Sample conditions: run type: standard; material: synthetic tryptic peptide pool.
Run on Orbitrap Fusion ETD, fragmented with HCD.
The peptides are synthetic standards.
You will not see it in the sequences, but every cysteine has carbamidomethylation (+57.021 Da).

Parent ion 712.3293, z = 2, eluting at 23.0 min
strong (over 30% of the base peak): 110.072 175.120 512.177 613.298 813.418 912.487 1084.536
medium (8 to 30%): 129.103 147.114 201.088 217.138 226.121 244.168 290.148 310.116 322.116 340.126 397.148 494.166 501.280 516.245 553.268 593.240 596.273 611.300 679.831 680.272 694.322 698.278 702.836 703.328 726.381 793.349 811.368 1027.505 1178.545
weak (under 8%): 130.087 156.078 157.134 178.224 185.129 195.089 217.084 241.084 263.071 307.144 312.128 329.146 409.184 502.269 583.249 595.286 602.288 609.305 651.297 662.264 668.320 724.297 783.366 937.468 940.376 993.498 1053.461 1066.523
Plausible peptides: {"SDHGDVSLPPEDR": 0.99}
Modifications: none
Formula: C58H90N18O24
Matched intensity: 74%
Cleavages seen: 10 of 12
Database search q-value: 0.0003
Residues whose order the peaks leave open: S1-D2, P10-E11
Matched peaks: Imm-H at 110.072, y1 at 175.120, int. HG at 195.089, y2 at 290.148, int. DHG at 310.116, a3 at 312.128, b3-H2O at 322.116, b3 at 340.126, b4 at 397.148, int. HGDV at 409.184, b5-H2O at 494.166, b5 at 512.177, y4 at 516.245, b6-H2O at 593.240, y5-H2O at 595.286, y5-NH3 at 596.273, y11-H2O++ at 602.288, y11++ at 611.300, y5 at 613.298, b7-H2O at 680.272, b7 at 698.278, parent-H2O++ at 703.328, y6 at 726.381, a8 at 783.366, b8-H2O at 793.349, b8 at 811.368, y7 at 813.418, y8 at 912.487, y9 at 1027.505, y10-H2O at 1066.523, y10 at 1084.536